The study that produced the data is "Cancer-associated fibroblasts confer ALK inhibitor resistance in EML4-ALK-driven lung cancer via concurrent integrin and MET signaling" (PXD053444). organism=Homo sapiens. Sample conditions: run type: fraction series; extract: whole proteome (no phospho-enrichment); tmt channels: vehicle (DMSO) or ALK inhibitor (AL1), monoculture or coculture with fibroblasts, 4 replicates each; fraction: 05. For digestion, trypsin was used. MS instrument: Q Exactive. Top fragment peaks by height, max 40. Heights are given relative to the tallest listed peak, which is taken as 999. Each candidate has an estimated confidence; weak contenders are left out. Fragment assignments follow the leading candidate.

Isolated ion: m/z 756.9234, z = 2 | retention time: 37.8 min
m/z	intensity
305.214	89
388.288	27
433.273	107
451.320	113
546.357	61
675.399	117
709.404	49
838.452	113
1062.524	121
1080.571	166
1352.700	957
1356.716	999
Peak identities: 1080.571 (y6), 1062.524 (b6), 675.399 (b3), 451.320 (y1), 838.452 (y4), 433.273 (b1), 305.214 (tag ion), 546.357 (b2), 709.404 (y3)
Shortlist:
1) (+304.21)-QLEEEEK(+304.21), secure
Mass error: -0.4 ppm
Matched intensity: 32%
Bonds covered: 5 of 6
Observed mass: 1511.832 Da